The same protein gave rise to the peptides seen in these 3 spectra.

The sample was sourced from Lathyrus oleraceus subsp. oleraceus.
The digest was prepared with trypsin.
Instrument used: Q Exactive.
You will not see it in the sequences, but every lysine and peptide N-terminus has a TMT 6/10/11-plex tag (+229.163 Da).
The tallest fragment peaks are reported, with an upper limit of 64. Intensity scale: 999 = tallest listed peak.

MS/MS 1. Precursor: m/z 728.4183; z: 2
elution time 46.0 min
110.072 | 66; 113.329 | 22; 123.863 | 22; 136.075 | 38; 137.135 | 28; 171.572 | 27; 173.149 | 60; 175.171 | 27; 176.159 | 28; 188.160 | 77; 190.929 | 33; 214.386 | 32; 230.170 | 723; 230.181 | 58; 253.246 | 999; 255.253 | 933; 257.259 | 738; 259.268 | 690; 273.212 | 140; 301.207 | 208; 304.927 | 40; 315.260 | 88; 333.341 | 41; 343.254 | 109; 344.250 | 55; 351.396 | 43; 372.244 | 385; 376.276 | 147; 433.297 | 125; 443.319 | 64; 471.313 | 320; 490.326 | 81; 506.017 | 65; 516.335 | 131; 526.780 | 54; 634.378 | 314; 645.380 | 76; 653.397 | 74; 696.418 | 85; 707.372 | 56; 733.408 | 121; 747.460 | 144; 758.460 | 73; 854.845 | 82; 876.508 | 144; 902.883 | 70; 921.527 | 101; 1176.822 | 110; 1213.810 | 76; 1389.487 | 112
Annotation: 376.276 [y_1], 433.297 [y_2], 301.207 [b_1], 372.244 [b_2], 471.313 [b_3], 634.378 [b_4], 747.460 [b_5], 876.508 [b_6], 516.335 [y_3-CH4SO], 645.380 [y_4-CH4SO], 758.460 [y_5-CH4SO], 921.527 [y_6-CH4SO], 273.212 [a_1], 344.250 [a_2], 443.319 [a_3], 696.418 [parent-CH4SO++], 136.075 [Imm-Y], 230.170 [tag ion]
Ranking:
1. AAVYLEM[Oxidation]GK: 0.99

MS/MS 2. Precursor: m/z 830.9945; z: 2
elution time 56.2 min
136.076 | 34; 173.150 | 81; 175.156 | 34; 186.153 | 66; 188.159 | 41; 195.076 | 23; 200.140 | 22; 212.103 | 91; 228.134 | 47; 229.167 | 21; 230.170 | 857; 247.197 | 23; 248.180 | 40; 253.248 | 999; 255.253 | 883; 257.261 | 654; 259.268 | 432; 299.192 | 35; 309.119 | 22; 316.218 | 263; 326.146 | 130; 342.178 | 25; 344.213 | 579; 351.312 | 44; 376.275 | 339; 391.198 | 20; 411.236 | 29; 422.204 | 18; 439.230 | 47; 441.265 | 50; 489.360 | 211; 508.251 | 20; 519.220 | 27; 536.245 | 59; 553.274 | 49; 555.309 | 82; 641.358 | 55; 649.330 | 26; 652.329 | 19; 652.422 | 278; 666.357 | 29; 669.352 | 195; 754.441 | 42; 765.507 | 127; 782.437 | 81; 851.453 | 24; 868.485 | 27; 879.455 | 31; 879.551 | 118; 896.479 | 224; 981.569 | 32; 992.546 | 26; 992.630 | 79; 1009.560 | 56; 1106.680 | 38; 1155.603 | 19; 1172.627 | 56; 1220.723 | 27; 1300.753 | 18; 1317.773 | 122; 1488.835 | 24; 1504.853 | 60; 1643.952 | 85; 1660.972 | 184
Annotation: 376.275 [y_1], 489.360 [y_2], 652.422 [y_3], 765.507 [y_4], 879.551 [y_5], 992.630 [y_6], 1106.680 [y_7], 1220.723 [y_8], 1317.773 [y_9], 344.213 [b_1], 441.265 [b_2], 555.309 [b_3], 669.352 [b_4], 782.437 [b_5], 896.479 [b_6], 1009.560 [b_7], 1172.627 [b_8], 1300.753 [y_9-NH3], 652.329 [b_4-NH3], 879.455 [b_6-NH3], 1155.603 [b_8-NH3], 316.218 [a_1], 641.358 [a_4], 754.441 [a_5], 868.485 [a_6], 981.569 [a_7], 1660.972 [parent], 326.146 [PNN internal], 342.178 [NNL internal], 391.198 [NLY internal], 439.230 [PNNL internal], 553.274 [PNNLN internal], 666.357 [PNNLNL internal], 136.076 [Imm-Y], 230.170 [tag ion]
Ranking:
1. NPNNLNLYLK: 0.99

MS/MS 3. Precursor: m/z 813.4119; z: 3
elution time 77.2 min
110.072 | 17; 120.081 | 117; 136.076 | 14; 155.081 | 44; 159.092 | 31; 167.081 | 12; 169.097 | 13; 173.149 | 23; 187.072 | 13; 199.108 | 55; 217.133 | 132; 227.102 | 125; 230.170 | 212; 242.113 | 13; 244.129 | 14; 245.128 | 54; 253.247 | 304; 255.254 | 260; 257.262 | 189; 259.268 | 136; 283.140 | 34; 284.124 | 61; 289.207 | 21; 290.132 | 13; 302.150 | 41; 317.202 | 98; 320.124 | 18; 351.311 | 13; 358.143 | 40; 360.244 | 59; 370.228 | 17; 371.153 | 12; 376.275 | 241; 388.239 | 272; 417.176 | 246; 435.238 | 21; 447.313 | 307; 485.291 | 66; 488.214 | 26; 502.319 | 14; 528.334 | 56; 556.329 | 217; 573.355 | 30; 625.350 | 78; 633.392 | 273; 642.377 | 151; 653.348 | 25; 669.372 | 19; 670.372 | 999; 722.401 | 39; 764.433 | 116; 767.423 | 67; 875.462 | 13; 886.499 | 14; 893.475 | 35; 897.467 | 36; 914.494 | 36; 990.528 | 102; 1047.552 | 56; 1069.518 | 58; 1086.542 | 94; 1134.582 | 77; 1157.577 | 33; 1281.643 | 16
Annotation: 376.275 [y_1], 447.313 [y_2], 633.392 [y_3], 764.433 [y_4], 893.475 [y_5], 990.528 [y_6], 1047.552 [y_7], 1134.582 [y_8], 1281.643 [y_9], 317.202 [b_1], 388.239 [b_2], 485.291 [b_3], 556.329 [b_4], 670.372 [b_5], 767.423 [b_6], 914.494 [b_7], 1086.542 [b_9], 1157.577 [b_10], 875.462 [y_5-H2O], 370.228 [b_2-H2O], 653.348 [b_5-NH3], 897.467 [b_7-NH3], 1069.518 [b_9-NH3], 289.207 [a_1], 360.244 [a_2], 528.334 [a_4], 642.377 [a_5], 886.499 [a_7], 155.081 [GP internal], 169.097 [AP internal], 187.072 [DA internal], 199.108 [PE-CO internal], 217.133 [PF-CO internal], 227.102 [PE internal], 242.113 [SGP internal], 245.128 [PF internal], 283.140 [PAN internal], 284.124 [GPE internal], 302.150 [PFG internal], 320.124 [FGD internal], 358.143 [PEM internal], 371.153 [SGPE internal], 417.176 [PFGD internal], 488.214 [PFGDA internal], 120.081 [Imm-F], 159.092 [Imm-W], 230.170 [tag ion]
Ranking:
1. SAPANPFGDAFSGPEMWAK: 0.99

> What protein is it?
Hsp70-Hsp90 organizing protein 2 (KIW84_025240, A0A9D4YIN8, Pisum sativum).

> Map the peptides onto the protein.
SAPANPFGDAFSGPEMWAK (126-144), NPNNLNLYLK (170-179), AAVYLEMGK (293-301).

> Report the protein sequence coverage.
A total of 38 of 580 residues (7%).